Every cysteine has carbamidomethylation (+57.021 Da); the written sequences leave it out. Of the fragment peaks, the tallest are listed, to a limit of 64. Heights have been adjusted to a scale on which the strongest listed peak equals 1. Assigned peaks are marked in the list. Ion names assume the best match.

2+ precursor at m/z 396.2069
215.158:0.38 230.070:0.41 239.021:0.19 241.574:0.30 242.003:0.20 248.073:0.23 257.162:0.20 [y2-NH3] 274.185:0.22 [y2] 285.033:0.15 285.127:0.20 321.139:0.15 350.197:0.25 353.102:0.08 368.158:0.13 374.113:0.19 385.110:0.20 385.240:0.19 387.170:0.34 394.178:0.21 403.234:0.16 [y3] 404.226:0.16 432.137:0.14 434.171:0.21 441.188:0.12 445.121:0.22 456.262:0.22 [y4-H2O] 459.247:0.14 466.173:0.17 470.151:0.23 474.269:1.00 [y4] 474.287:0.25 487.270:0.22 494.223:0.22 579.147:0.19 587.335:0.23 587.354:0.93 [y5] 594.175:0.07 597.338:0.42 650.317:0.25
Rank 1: GM[Oxidation]IAEVR [0.99]
Modified residues: oxidation on M2; Elemental formula: C32H58N10O11S; Monoisotopic mass: 790.4007 Da; Error: -1.9 ppm; From protein: Sec translocon accessory complex subunit YajC (CCNA_02071, A0A0H3CB17); Protein positions: 84-90; Species: Caulobacter vibrioides; Observed mass: 790.399 Da; Residues the ladder does not order: G1-M2, V6-R7

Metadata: In terms of species, the sample is from Caulobacter vibrioides NA1000. Sample details: strain: NA1000; material: whole cells. Peptides were generated by digestion with trypsin. Instrument for these spectra: timsTOF Pro.